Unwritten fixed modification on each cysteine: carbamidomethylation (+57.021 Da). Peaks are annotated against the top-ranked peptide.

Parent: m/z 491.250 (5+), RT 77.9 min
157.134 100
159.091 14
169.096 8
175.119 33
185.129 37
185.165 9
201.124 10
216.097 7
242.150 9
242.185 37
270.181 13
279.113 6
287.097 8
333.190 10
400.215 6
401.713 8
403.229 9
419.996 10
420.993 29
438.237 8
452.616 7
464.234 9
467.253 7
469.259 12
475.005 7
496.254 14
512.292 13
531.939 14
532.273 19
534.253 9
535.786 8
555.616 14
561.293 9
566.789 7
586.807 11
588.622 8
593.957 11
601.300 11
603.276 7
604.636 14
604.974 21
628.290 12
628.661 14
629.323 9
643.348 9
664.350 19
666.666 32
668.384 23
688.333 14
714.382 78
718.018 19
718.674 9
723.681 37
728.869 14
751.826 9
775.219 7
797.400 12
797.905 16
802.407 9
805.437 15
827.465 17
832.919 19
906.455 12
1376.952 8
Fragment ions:
157.134 a(2)
175.119 y(1)
185.129 b(2)
201.124 int. LS
270.181 int. IVG
287.097 int. GDN
403.229 y(7)^2
438.237 b(5)-H2O
467.253 y(8)^2
512.292 y(4)
531.939 y(14)^3
532.273 y(14)^3+i
535.786 y(9)^2
555.616 y(15)^3
604.636 y(16)^3
604.974 y(16)^3+i
664.350 y(12)^2
668.384 y(6)
723.681 y(20)^3
728.869 y(13)^2
797.400 y(14)^2
797.905 y(14)^2+i
805.437 y(7)
832.919 y(15)^2
906.455 y(16)^2
Ranked matches:
1. AIVGDNAFAHESGIHQHGVLSHR (almost certain, 99%)
Mods: none; Formula: C106H162N36O32; Calculated monoisotopic mass: 2451.2156 Da; Explained intensity: 49%; Backbone bonds with an ion: 13 of 22; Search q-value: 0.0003; From protein: 2-isopropylmalate synthase (leuA, O67862); Position in protein: 287-309; Taxon: Aquifex aeolicus; Precursor neutral mass: 2451.214 Da; Order taken from the database: A1-I2, G4-A7, S12-I14, G18-V19, L20-H22

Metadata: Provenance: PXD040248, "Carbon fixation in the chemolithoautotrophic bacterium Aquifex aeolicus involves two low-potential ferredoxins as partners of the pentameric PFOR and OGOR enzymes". The sample comes from Aquifex aeolicus. Sample details: strain: VF5; material: cells; medium: SME mineral medium with H2/CO2 and thiosulfate; time: late exponential phase; extract: soluble fraction. The protein sample was treated with trypsin for digestion. The instrument in this experiment was Q Exactive; ions were fragmented by HCD.